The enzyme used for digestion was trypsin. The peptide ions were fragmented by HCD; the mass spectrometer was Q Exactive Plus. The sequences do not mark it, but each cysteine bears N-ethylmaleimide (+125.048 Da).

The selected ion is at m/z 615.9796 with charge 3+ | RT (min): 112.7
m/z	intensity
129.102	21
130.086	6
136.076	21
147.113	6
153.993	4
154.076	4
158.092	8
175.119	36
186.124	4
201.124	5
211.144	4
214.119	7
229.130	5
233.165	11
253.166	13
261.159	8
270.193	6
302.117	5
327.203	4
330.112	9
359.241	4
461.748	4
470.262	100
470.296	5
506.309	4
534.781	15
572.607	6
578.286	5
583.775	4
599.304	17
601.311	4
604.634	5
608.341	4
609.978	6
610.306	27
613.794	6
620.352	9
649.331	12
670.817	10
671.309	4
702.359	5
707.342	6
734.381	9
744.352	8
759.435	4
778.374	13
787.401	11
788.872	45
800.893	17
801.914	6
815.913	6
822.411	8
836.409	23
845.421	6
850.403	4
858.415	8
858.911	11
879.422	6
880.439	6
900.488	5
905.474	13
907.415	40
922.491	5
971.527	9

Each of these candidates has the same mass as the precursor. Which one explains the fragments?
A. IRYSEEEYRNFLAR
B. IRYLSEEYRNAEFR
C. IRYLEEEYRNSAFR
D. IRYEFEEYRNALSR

A, namely IRYSEEEYRNFLAR. Counting the matched b and y ions gives 18 for A, 5 for B, 5 for C and 5 for D.

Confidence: very high, 99%
Peak assignments:
136.08 immonium Y
158.09 y1-NH3
175.12 y1
229.13 y2-NH3
233.17 internal FL-CO
253.17 b2-NH3
261.16 internal FL
270.19 b2
359.24 y3
461.75 y7-NH3^2
470.26 y7^2
506.31 y4
534.78 y8^2
578.29 y13^3
599.30 y9^2
609.98 prec-H2O^3
610.31 prec-NH3^3
613.79 b9^2
620.35 y5
649.33 b5
670.82 b10^2
707.34 y11^2
744.35 b11^2
778.37 b6
788.87 y12^2
800.89 b12^2
836.41 b13^2
858.42 y13-NH3^2
858.91 y13-NH3^2 13C
879.42 a7
907.42 b7
922.49 y7-NH3